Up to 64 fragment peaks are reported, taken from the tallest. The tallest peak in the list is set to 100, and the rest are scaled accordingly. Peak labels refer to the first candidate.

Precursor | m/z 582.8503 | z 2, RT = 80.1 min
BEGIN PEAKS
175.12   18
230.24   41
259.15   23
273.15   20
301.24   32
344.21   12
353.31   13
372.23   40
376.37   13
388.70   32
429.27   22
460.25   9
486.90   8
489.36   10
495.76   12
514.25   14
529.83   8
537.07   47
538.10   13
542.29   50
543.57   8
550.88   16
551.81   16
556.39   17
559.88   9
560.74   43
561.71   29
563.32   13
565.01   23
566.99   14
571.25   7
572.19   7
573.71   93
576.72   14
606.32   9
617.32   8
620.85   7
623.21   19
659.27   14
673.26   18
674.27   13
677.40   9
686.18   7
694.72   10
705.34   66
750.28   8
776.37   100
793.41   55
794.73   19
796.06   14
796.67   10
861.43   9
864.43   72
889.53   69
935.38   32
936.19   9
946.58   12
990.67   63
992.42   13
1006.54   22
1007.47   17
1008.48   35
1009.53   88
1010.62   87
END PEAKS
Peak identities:
- 175.12: y1
- 259.15: y2-NH3
- 273.15: a1
- 301.24: b1
- 344.21: a2
- 372.23: b2
- 429.27: b3
- 460.25: y4
- 542.29: b4
- 573.71: precursor-H2O^2+
- 606.32: y5-NH3
- 623.21: y5
- 677.40: a5
- 705.34: b5
- 776.37: b6
- 793.41: y7
- 864.43: y8
- 889.53: b7
- 990.67: b8
Candidates, best first:
1. (+229.16)-AAGIYALTR 99%
Theoretical neutral mass: 1163.6865 Da
Precursor error: -0.4 ppm
Backbone bonds with an ion: 8 of 8
Organism: Paratrimastix pyriformis
Order taken from the database: none

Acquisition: Source species: Paratrimastix pyriformis. Experimental condition: material: cells; tmt channels: differential centrifugation subcellular fractions (LOPIT). Protein digestion was performed with trypsin. These are CID spectra acquired on Orbitrap Fusion. Fragments were measured at unit resolution, so match them within 0.5 m/z.